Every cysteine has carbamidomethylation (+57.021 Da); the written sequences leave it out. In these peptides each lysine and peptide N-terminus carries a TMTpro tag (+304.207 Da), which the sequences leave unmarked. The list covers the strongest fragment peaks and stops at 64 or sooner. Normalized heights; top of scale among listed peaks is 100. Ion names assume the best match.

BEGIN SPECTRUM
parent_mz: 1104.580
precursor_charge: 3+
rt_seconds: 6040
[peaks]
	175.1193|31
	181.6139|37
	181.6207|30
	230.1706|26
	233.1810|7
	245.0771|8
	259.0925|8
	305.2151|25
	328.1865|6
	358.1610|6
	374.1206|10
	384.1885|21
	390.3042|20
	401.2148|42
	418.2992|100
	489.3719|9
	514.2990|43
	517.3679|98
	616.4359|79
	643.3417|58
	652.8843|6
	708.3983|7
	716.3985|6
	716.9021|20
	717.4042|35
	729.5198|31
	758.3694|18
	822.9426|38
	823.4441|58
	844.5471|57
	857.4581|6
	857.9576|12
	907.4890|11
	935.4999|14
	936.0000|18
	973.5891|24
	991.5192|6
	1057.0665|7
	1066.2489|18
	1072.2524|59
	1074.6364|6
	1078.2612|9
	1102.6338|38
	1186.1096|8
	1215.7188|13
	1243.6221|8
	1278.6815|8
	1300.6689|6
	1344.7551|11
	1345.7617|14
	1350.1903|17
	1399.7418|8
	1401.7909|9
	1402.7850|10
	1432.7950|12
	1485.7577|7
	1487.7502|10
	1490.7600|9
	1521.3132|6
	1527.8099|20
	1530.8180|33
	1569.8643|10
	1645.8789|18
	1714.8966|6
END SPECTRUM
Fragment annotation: [(175.12, "y1"), (401.21, "y3"), (514.30, "y4"), (643.34, "y5"), (758.37, "y6"), (1432.80, "y9"), (716.90, "y9^2"), (822.94, "y11^2"), (418.30, "b1"), (517.37, "b2"), (616.44, "b3"), (729.52, "b4"), (844.55, "b5"), (973.59, "b6"), (1102.63, "b7"), (1215.72, "b8"), (1344.76, "b9"), (1401.79, "b10"), (384.19, "y3-NH3"), (857.46, "y12-H3PO4^2"), (935.50, "y14-H3PO4^2"), (1569.86, "b12-H3PO4"), (390.30, "a1"), (489.37, "a2"), (1074.64, "a7"), (245.08, "internal DE"), (259.09, "internal EE"), (328.19, "internal VLD"), (358.16, "internal LDE"), (374.12, "internal DEE"), (305.22, "intact tag"), (823.44, "y11^2 isotope"), (857.96, "y12-H3PO4^2 isotope"), (936.00, "y14-H3PO4^2 isotope"), (1345.76, "b9 isotope"), (1402.79, "b10 isotope")]
Leading candidate: LVVLDEELEGVS[+79.9663]PDELKDELPER
Confidence: 99%
Runners-up: none
PTMs: phosphorylation on S12
Elemental formula: C130[13C]14H238N29[15N]4O52P
Intensity explained: 69%
Backbone bonds with an ion: 17 of 22
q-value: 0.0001
From protein: Glia maturation factor beta (Gmfb, Q9CQI3)
Organism: Mus musculus
Observed mass: 3310.718 Da
Order not shown by the fragments: V11-S12, P13-D14, E15-K17, P21-E22

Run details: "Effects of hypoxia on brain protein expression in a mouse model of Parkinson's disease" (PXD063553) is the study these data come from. Biological source: Mus musculus. Experimental condition: strain: C57BL/6J; material: substantia nigra; extract: phosphopeptide enrichment (Fe-NTA); method: TMTpro multiplex, Orbitrap LC-MS/MS; mixed conditions: alpha-synuclein monomer or preformed fibril injection, normoxia (21% oxygen) or hypoxia (11% oxygen). Digestion: trypsin. Frag. method: HCD.